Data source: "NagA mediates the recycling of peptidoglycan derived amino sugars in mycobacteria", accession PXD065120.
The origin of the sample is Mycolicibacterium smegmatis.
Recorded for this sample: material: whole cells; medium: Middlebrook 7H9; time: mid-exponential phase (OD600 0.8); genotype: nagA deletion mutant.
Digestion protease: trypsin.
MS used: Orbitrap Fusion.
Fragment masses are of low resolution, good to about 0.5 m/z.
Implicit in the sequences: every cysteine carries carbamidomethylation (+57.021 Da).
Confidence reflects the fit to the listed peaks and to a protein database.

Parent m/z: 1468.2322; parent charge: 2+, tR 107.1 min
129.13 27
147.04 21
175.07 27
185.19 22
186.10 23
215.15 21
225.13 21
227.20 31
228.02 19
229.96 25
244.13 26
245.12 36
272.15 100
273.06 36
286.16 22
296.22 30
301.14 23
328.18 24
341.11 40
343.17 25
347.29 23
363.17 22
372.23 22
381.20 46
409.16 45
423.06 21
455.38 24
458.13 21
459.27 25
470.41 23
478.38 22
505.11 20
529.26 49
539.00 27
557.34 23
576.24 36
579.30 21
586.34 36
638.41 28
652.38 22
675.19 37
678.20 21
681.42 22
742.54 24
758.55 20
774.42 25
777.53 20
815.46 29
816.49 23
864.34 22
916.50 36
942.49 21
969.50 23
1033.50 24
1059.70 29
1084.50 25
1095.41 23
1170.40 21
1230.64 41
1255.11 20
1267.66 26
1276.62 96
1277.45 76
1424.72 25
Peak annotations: 175.07: y1, 458.13: y4, 529.26: y5, 969.50: y9, 1084.50: y10, 1276.62: y23^2, 579.30: b6, 244.13: a3, 652.38: a7, 272.15: y2 or b3
First choice: DGVIPPTLNYETPDPEIDLDIVAGEPR (confidence 0.90)
Theoretical neutral mass: 2934.4498 Da | Explained intensity: 22% | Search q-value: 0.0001 | Source protein: 3-oxoacyl-(Acyl-carrier-protein) synthase 1 KasA (kasA, I7FPP0) | Position in protein: 364-390 | Organism: Mycolicibacterium smegmatis | Precursor neutral mass: 2934.450 Da | Residues the ladder does not order: D1-I4, T7-I17, L19-V22, G24-P26